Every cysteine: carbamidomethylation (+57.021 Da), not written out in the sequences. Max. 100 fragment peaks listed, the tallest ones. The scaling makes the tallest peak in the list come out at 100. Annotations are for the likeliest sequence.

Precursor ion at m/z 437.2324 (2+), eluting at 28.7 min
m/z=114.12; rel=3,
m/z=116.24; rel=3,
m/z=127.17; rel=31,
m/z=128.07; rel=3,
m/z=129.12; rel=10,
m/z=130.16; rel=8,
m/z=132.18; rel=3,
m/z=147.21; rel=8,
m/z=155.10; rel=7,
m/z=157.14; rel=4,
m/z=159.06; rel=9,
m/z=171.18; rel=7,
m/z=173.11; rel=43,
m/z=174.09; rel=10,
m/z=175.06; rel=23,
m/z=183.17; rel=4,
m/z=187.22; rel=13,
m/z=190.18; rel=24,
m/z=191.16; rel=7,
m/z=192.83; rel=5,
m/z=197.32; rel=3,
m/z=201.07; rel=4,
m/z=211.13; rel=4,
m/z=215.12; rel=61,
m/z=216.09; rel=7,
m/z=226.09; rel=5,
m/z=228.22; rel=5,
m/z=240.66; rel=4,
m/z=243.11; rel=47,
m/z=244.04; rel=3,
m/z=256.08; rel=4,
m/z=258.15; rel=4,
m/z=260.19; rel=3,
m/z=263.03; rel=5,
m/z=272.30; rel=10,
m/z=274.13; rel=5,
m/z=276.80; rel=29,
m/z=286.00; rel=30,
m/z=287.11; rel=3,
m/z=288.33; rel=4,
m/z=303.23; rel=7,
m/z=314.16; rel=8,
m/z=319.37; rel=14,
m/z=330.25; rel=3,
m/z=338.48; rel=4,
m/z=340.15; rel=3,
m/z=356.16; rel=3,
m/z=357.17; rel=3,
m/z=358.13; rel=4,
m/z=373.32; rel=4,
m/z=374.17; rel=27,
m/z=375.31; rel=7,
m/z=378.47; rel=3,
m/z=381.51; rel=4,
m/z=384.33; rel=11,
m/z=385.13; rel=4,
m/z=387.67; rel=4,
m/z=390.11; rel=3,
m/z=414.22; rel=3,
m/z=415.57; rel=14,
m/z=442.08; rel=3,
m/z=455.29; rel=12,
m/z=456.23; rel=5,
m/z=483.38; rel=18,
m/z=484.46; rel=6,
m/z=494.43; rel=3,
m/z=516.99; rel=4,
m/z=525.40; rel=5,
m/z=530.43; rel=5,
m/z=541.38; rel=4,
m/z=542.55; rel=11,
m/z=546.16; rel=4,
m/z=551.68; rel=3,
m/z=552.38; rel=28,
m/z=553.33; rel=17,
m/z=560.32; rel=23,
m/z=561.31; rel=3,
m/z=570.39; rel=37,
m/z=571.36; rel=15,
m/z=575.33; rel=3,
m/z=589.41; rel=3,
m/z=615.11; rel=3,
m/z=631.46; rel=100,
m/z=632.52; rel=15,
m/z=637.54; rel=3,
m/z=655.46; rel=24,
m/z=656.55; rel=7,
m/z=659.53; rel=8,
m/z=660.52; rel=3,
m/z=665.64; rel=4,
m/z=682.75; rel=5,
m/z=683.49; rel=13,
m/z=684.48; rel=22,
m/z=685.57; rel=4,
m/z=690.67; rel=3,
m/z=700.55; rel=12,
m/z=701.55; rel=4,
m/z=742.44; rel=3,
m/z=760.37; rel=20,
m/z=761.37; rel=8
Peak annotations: y1 +R = 175.06, y2 +Q = 303.23, y3 +A = 374.17, y4 +W = 560.32, y5 +A = 631.46, y6 +E = 760.37, b2 +IE = 243.11, b3 +A = 314.16, y1-H2O = 157.14, y3-H2O = 356.16, a2 = 215.12, immonium W = 159.06, y3 M+1 = 375.31, y4 M+1 = 561.31, y5 M+1 = 632.52, y6 M+1 = 761.37
ID: IEAWAQR (confidence 99%)
Calculated monoisotopic mass: 872.4505 Da
Precursor error: -0.2 ppm
Backbone bonds with an ion: 6 of 6
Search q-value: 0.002
Order not fixed by the main ion series: none

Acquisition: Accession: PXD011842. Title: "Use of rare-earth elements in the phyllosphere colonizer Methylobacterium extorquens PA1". Sampled organism(s): Methylorubrum extorquens PA1. Proteins were proteolysed with trypsin. How were the spectra acquired? On Orbitrap Fusion, using HCD. MS2 resolution: low (0.5 m/z tolerance).